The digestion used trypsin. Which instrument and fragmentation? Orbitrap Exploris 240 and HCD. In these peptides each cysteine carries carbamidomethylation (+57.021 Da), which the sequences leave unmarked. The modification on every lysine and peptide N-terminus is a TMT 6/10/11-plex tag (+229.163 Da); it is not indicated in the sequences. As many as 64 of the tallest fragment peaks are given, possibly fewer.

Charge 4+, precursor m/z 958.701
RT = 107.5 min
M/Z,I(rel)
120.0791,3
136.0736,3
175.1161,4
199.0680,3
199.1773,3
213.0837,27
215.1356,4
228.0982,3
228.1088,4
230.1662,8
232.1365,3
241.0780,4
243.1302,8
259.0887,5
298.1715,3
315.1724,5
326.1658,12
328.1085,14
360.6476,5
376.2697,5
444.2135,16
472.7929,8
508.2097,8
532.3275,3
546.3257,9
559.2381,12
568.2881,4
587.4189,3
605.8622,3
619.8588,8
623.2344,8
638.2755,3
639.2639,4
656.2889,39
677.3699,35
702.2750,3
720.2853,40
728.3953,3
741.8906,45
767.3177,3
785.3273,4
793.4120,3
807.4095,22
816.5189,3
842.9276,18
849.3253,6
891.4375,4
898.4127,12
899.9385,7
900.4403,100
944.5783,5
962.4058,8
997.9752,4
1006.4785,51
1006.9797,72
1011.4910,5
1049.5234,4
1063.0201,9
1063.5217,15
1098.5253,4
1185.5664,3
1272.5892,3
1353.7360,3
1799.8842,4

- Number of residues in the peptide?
  The peptide has 29 residues.

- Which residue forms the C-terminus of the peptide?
  It is arginine (R).

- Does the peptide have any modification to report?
  Reportable modification: yes; deamidation on N25 and oxidation on M27.

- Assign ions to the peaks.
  [(120.0791, "immonium F"), (175.1161, "y1"), (213.0837, "internal DP"), (215.1356, "internal LE-CO"), (230.1662, "cleaved tag"), (232.1365, "y2"), (241.0780, "internal EE-H2O"), (243.1302, "internal LE"), (259.0887, "internal EE"), (315.1724, "y3-CH4SO"), (326.1658, "internal PDL"), (328.1085, "internal DPD"), (360.6476, "y6++"), (444.2135, "y4-CH4SO"), (472.7929, "b4++"), (508.2097, "y4"), (546.3257, "b5++"), (559.2381, "y5-CH4SO"), (568.2881, "internal PDLLE"), (587.4189, "b1"), (619.8588, "b6++"), (623.2344, "y5"), (656.2889, "y6-CH4SO"), (677.3699, "b7++"), (702.2750, "y6-H2O"), (720.2853, "y6"), (741.8906, "b8++"), (785.3273, "y7-CH4SO"), (807.4095, "b9++"), (816.5189, "b3"), (842.9276, "b10++"), (849.3253, "y7"), (891.4375, "b11-H2O++"), (898.4127, "y8-CH4SO"), (900.4403, "b11++"), (944.5783, "b4"), (962.4058, "y8"), (1006.4785, "b13++"), (1006.9797, "b13++ isotope"), (1011.4910, "y9-CH4SO"), (1063.0201, "b14++"), (1063.5217, "b14++ isotope"), (1098.5253, "y10-CH4SO"), (1272.5892, "y12-CH4SO"), (1353.7360, "b7"), (1799.8842, "b11")]

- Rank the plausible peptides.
  KTQQFFDEMADPDLLEESSSLLEPN(deam)EM(ox)GR, 0.99

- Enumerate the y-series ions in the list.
  y1, y2, y4, y5, y6, y7 and y8.

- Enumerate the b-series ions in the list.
  b1, b3, b4, b5, b6, b7, b8, b9, b10, b11, b13 and b14.